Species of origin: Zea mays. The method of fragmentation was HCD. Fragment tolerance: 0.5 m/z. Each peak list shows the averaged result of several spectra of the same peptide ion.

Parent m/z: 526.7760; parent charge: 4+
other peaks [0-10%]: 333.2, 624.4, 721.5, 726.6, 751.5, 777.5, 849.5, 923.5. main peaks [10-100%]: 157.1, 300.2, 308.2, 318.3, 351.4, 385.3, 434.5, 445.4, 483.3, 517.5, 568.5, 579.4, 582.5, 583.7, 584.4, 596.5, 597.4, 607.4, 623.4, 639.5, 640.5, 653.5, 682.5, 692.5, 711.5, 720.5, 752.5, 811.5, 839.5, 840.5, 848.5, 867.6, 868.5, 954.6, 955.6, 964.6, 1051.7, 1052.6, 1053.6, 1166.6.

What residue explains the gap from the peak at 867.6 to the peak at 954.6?
The residue matching the gap of 87.0 is serine (S), residue mass 87.0.

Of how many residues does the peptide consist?
21 amino acid residues.

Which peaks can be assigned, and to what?
308.2 a3
318.3 b3-H2O
351.4 y11 3+
434.5 y9 2+
445.4 y5
517.5 y11-H2O 2+
568.5 a5
582.5 y6
583.7 y12 2+
596.5 b5
597.4 b5 iso1
623.4 y19 3+
639.5 y7
640.5 y7 iso1
653.5 b6
682.5 a7
692.5 b7-H2O
726.6 y15 2+
752.5 y8
811.5 a8
839.5 b8
840.5 b8 iso1
867.6 y9
868.5 y9 iso1
954.6 y10
955.6 y10 iso1
1051.7 y11
1052.6 y11 iso1
1166.6 y12

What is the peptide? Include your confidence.
HVVLFGGEVDPSDLGHLGAGK
Confidence: very strong
Not ruled out: none close

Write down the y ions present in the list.
y5, y6, y7, y8, y9, y10, y11, y12, y15 and y19.

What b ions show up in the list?
b5, b6 and b8.

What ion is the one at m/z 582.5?
The identity of the m/z 582.5 peak is y6: the last 6 residues (HLGAGK), charge 1+.